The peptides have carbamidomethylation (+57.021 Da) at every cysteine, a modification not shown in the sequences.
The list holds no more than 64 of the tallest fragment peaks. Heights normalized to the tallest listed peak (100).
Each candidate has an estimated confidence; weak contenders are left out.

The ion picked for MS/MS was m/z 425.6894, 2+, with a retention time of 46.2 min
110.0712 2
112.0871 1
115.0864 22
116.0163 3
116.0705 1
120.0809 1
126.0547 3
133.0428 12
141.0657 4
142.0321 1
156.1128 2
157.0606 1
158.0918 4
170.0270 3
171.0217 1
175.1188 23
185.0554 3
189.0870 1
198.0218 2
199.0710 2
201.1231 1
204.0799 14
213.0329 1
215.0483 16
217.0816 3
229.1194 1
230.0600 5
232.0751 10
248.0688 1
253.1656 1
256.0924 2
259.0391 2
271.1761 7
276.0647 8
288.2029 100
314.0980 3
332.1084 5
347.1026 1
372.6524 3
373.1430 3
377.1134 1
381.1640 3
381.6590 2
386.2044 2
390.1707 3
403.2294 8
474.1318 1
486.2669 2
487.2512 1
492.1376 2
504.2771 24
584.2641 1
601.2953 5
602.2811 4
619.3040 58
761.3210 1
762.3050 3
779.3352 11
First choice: ACDTDLR (prob. 0.99)
Modified residues: only the fixed ones | Mass error: -1.0 ppm | Protein match: Uromodulin (UMOD, P07911) | Protein positions: 194-200 | Species: Homo sapiens | Observed mass: 849.364 Da | Specificity: one end was not made by the enzyme
What each peak is:
- 288.20: y2
- 619.30: y5
- 504.28: y4
- 175.12: y1
- 204.08: a2
- 133.04: Imm-C(cam)
- 779.34: y6
- 232.08: b2
- 276.06: CD internal
- 403.23: y3
- 271.18: y2-NH3
- 601.30: y5-H2O
- 332.11: DTD internal
- 158.09: y1-NH3
- 602.28: y5-NH3
- 390.17: y6^2+
- 314.10: DTD-H2O internal
- 217.08: DT internal
- 381.16: y6-H2O^2+
- 762.31: y6-NH3
- 492.14: CDTD internal
- 381.66: y6-NH3^2+
- 199.07: DT-H2O internal
- 386.20: y3-NH3
- 486.27: y4-H2O
- 189.09: DT-CO internal
- 487.25: y4-NH3
- 377.11: CDT internal
- 201.12: DL-CO internal
- 347.10: b3
- 761.32: y6-H2O
- 112.09: Imm-R-NH3
- 248.07: CD-CO internal
- 229.12: DL internal

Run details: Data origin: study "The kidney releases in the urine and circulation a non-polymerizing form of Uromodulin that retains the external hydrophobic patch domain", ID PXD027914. The sample originates from Homo sapiens. Conditions of this sample: material: urine; method: Orbitrap Exploris 480, FAIMS 3 compensation voltages, 180 min gradient. Enzyme: trypsin. Note that fragmentation was by HCD.